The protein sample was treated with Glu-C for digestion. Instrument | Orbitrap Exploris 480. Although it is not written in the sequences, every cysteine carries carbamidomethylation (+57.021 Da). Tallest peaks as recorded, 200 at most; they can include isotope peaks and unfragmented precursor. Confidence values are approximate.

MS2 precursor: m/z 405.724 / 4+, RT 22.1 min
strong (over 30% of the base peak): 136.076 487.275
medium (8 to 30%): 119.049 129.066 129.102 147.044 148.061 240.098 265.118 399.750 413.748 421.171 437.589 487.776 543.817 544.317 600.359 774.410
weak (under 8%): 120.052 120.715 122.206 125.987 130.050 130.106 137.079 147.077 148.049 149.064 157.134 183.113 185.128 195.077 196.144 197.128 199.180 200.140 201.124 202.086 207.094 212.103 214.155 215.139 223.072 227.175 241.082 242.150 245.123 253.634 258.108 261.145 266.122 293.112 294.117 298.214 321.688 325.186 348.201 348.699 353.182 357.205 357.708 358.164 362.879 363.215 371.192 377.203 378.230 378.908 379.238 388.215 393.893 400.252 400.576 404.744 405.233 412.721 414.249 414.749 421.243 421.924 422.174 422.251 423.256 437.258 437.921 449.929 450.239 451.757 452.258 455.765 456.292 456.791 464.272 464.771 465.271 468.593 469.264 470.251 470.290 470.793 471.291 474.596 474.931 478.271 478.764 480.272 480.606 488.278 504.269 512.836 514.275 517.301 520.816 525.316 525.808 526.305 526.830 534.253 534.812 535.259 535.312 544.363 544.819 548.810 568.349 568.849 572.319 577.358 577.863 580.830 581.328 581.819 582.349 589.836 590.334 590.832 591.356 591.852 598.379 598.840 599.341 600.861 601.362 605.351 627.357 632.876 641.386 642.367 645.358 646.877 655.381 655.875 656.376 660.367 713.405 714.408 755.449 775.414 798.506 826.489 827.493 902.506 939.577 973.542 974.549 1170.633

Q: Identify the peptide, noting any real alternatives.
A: {"YEQLIAKNRKDIE": "secure"}

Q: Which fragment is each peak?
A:
y1-H2O: 130.050
Y immonium: 136.076
Y immonium isotope: 137.079
y1: 148.061
y1 isotope: 149.064
IA-CO internal: 157.134
IA internal: 185.128
LI-CO internal: 199.180
AK internal: 200.140
QL-CO internal: 214.155
LI internal: 227.175
EQ-H2O internal: 240.098
QL internal: 242.150
EQ internal: 258.108
y2: 261.145
a2: 265.118
a2 isotope: 266.122
b2: 293.112
b2 isotope: 294.117
LIA internal: 298.214
y8^3: 325.186
EQL-H2O internal: 353.182
y3-H2O: 358.164
y9^3: 362.879
y9^3 isotope: 363.215
EQL internal: 371.192
y10^3: 400.576
b3: 421.171
b3 isotope: 422.174
y7^2: 451.757
y7^2 isotope: 452.258
y8-H2O^2: 478.271
y8-NH3^2: 478.764
y8^2: 487.275
y8^2 isotope: 487.776
y8^2 2nd isotope: 488.278
y4: 504.269
NRKD internal: 514.275
b4: 534.253
y9-H2O^2: 534.812
b4 isotope: 535.259
y9-H2O^2 isotope: 535.312
y9^2: 543.817
y9^2 isotope: 544.317
y9^2 2nd isotope: 544.819
y10-H2O^2: 591.356
y10-H2O^2 isotope: 591.852
y10^2: 600.359
y10^2 isotope: 600.861
y10^2 2nd isotope: 601.362
y11-H2O^2: 655.381
y11-NH3^2: 655.875
y11-NH3^2 isotope: 656.376
y5: 660.367
y6: 774.410
y6 isotope: 775.414
y7: 902.506
y8: 973.542
y8 isotope: 974.549

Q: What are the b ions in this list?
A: b2, b3 and b4.